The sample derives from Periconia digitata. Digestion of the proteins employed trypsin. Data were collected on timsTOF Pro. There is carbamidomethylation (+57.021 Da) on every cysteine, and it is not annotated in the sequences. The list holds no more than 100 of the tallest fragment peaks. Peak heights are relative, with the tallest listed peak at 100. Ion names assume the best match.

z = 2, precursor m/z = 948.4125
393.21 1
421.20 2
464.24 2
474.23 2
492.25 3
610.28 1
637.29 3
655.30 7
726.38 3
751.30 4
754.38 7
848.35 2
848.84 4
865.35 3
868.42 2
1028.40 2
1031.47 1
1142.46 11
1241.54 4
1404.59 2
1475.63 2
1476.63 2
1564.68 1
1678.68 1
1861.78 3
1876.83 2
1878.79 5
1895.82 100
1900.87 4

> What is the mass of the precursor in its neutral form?
Applying (m/z − 1.00728) × 2 yields 1894.810 Da.

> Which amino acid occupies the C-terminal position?
Residue: lysine (K).

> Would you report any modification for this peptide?
No, none to report.

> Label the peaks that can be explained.
m/z 1895.82: p
m/z 1142.46: y10
m/z 655.30: b6
m/z 754.38: b7
m/z 1241.54: y11
m/z 751.30: y7
m/z 492.25: b5
m/z 637.29: b6-H2O
m/z 865.35: y8
m/z 726.38: a7
m/z 1404.59: y12
m/z 474.23: b5-H2O
m/z 1476.63: y13 13C
m/z 421.20: b4
m/z 868.42: b8
m/z 1475.63: y13
m/z 848.35: y15++
m/z 393.21: a4
m/z 1678.68: y15-NH3
m/z 1031.47: b9

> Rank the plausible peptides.
  SLGYAYVNYNSSEDGEK (confidence 99%)

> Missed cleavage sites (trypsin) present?
No missed sites.

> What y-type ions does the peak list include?
y7, y8, y10, y11, y12, y13 and y15.

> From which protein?
Polyadenylate-binding protein (PDIGIT_LOCUS3702, A0A9W4U8A2), residues 90 to 106.